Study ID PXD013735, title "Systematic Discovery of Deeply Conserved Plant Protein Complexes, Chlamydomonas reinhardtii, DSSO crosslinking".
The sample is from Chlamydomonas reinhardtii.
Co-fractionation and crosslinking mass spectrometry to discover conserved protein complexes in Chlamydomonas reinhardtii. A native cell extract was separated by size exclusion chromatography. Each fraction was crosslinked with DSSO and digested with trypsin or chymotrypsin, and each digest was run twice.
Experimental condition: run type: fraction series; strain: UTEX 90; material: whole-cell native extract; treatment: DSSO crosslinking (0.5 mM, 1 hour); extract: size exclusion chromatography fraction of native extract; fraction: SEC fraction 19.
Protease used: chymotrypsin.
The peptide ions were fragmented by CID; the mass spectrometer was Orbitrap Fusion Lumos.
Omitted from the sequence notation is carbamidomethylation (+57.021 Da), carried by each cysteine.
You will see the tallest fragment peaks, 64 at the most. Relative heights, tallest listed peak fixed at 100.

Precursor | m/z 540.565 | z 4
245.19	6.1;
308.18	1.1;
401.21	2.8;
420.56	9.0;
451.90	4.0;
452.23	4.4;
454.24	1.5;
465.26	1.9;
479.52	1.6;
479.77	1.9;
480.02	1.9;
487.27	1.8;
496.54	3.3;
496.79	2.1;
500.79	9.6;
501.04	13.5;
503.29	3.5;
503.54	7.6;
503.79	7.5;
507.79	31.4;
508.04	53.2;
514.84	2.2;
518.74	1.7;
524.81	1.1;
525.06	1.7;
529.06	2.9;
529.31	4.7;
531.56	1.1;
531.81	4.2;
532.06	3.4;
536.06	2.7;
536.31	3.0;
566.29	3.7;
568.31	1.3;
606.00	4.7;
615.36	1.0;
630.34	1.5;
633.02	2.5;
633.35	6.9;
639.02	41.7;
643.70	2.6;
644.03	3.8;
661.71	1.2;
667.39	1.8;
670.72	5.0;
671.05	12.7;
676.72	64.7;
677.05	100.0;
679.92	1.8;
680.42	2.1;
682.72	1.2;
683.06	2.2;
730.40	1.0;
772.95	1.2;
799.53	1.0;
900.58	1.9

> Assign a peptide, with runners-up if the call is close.
KKRSDADKSDKTVKDLVLL (high, 99%)

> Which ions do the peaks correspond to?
{"y2": 245.19, "b5^2": 308.18, "b7^2": 401.21, "b11^3": 420.56, "b12^3": 454.24, "b8^2": 465.26, "b13^3": 487.27, "y9^2": 514.84, "p-H2O^4": 536.06, "p-NH3^4": 536.31, "b10^2": 566.29, "b15^3": 568.31, "b16^3": 606.00, "b5": 615.36, "b11^2": 630.34, "b17^3": 639.02, "b18^3": 676.72, "b18^3 M+1": 677.05, "y12^2": 679.92, "y12^2 M+1": 680.42, "b13^2": 730.40, "y14^2": 772.95, "y7": 799.53, "y8": 900.58}

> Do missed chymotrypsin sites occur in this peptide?
2 found, after L16 and L18.

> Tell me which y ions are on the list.
y2, y7, y8, y9, y12 and y14.